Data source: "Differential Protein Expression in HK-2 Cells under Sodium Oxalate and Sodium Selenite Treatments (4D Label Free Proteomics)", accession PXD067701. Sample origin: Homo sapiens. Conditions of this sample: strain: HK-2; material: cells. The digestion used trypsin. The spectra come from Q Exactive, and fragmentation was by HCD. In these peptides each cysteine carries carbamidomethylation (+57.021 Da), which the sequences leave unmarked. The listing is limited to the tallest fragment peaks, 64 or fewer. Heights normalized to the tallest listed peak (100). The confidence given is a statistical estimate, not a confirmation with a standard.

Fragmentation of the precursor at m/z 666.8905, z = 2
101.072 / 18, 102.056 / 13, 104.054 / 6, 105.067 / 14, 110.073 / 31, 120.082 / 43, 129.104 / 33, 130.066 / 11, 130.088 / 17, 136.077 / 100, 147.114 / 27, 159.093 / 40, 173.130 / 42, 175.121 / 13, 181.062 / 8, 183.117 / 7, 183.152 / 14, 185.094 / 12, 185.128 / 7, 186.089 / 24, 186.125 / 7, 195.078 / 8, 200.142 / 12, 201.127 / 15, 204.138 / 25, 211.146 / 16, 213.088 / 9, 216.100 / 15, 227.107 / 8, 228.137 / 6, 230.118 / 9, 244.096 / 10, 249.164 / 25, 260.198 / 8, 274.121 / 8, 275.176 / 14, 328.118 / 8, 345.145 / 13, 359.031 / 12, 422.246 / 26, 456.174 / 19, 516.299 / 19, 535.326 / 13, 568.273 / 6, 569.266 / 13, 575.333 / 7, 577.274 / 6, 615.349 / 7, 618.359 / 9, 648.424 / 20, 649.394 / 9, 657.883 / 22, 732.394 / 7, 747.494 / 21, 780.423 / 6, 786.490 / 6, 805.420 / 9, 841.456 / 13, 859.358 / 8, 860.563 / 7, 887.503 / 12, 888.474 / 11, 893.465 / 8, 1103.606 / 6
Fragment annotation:
m/z 147.11: y1 +K
m/z 204.14: y2 +G
m/z 275.18: y3 +A
m/z 422.25: y4 +F
m/z 535.33: y5 +I
m/z 648.42: y6 +L
m/z 747.49: y7 +V
m/z 860.56: y8 +L
m/z 230.12: b2 +QT
m/z 345.15: b3 +D
m/z 129.10: y1-18
m/z 130.09: y1-17
m/z 186.13: y2-18
m/z 213.09: b2-17
m/z 328.12: b3-17
m/z 456.17: b4-17
m/z 568.27: b5-18
m/z 569.27: b5-17
m/z 780.42: b7-18
m/z 101.07: a1
m/z 657.88: parent-18(2+)
m/z 120.08: F immonium
Likeliest peptide: QTDQLVLIFAGK
Probability: 99%
Next best: none close
Mods: none
Molecular formula: C61H101N15O18
Precursor error: +16.2 ppm
Backbone bonds with an ion: 10 of 11
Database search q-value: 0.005
Protein: Ubiquilin-2 (UBQLN2, Q9UHD9)
Location: 68-79